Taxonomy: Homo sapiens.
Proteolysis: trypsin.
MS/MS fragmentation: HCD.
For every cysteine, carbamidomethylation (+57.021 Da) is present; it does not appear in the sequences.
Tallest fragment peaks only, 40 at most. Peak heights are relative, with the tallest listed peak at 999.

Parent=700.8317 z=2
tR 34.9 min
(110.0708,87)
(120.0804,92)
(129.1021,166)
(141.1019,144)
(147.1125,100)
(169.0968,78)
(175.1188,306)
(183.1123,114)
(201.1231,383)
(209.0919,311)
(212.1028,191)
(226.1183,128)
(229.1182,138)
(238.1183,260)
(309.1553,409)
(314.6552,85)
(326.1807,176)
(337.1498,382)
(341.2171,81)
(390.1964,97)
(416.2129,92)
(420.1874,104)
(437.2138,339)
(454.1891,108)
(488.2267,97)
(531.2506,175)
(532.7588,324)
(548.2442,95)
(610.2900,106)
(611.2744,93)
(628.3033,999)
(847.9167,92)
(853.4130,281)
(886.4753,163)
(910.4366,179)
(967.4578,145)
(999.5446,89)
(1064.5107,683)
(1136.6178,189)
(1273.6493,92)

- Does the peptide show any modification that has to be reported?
  Yes, it bears cyclisation to pyroglutamate on the N-terminus.

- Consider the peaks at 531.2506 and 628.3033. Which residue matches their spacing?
  It works out to 97.0527, which fits proline (P) (residue mass 97.0528).

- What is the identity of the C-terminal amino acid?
  Arginine (R).

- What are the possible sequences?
  1) [-17.0265]-QPGAPGGPQPPGSDR: 0.99

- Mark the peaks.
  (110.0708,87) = n/a
(120.0804,92) = n/a
(129.1021,166) = n/a
(141.1019,144) = internal AP-CO
(147.1125,100) = n/a
(169.0968,78) = internal AP
(175.1188,306) = y1
(183.1123,114) = n/a
(201.1231,383) = n/a
(209.0919,311) = b2
(212.1028,191) = internal PGG
(226.1183,128) = internal PQ
(229.1182,138) = n/a
(238.1183,260) = a3
(309.1553,409) = a4
(314.6552,85) = n/a
(326.1807,176) = n/a
(337.1498,382) = b4
(341.2171,81) = n/a
(390.1964,97) = n/a
(416.2129,92) = n/a
(420.1874,104) = n/a
(437.2138,339) = internal PGGPQ
(454.1891,108) = internal PPGSD
(488.2267,97) = n/a
(531.2506,175) = y5
(532.7588,324) = y11^2
(548.2442,95) = b7
(610.2900,106) = y6-H2O
(611.2744,93) = y6-NH3
(628.3033,999) = y6
(847.9167,92) = n/a
(853.4130,281) = y8
(886.4753,163) = n/a
(910.4366,179) = y9
(967.4578,145) = b11
(999.5446,89) = n/a
(1064.5107,683) = y11
(1136.6178,189) = n/a
(1273.6493,92) = n/a

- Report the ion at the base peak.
  It is y6 at m/z 628.3033: the last 6 residues (PPGSDR), charge 1+.

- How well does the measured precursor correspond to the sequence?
  m/z (calc) = 700.8313; error = +0.6 ppm.

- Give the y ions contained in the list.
  y1, y5, y6, y8, y9 and y11.